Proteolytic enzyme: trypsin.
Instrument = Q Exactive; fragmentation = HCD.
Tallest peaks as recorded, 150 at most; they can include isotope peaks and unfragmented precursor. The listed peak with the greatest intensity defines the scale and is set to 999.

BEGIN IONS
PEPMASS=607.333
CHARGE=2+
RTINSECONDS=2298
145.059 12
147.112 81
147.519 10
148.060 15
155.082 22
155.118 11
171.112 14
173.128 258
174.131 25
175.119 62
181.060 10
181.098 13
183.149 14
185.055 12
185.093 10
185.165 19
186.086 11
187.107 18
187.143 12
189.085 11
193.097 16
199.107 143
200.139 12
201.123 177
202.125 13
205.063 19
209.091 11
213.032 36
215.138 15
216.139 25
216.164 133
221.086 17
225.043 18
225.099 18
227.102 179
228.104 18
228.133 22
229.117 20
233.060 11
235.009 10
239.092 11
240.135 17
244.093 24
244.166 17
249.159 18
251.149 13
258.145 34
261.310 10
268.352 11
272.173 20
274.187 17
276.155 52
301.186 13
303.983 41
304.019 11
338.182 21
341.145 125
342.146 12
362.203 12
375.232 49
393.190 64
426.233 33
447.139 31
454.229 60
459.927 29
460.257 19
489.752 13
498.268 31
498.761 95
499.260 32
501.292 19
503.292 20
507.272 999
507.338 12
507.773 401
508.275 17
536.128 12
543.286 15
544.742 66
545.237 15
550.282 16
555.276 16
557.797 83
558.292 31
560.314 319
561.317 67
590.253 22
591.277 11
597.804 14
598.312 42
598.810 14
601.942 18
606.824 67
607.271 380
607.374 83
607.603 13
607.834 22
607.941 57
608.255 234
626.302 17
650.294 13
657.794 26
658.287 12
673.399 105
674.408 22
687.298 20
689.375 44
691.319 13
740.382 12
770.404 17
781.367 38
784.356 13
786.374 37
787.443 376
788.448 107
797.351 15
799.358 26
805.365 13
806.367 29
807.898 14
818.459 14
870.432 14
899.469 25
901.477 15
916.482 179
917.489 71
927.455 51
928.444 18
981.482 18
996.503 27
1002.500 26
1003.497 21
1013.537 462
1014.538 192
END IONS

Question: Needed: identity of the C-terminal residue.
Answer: That is arginine (R).

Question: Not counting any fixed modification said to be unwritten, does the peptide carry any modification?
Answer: None.

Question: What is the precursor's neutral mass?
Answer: 1212.651 Da, obtained as 2 × (m/z − 1.00728).

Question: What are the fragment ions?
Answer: 175.119 = y1 +R | 274.187 = y2 +V | 375.232 = y3 +T | 503.292 = y4 +Q | 560.314 = y5 +G | 673.399 = y6 +L | 787.443 = y7 +N | 916.482 = y8 +E | 1013.537 = y9 +P | 507.272 = y9^2 | 557.797 = y10^2 +T | 201.123 = b2 +VT | 543.286 = y5-17 | 996.503 = y9-17 | 498.268 = y9-18^2 | 498.761 = y9-17^2 | 173.128 = a2 | 171.112 = internal LG | 181.098 = internal TP-18 | 186.086 = internal GQ | 199.107 = internal TP | 200.139 = internal NL-28 | 209.091 = internal PE-18 | 227.102 = internal PE | 228.133 = internal NL | 244.093 = internal EN | 341.145 = internal PEN | 454.229 = internal PENL | 174.131 = a2+i | 202.125 = b2+i | 228.104 = internal PE+i | 342.146 = internal PEN+i | 499.260 = y9-17^2+i | 507.773 = y9^2+i | 508.275 = y9^2+2i | 561.317 = y5+i | 674.408 = y6+i | 788.448 = y7+i | 917.489 = y8+i | 1014.538 = y9+i

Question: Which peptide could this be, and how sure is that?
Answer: VTPENLGQTVR
Conf.: very high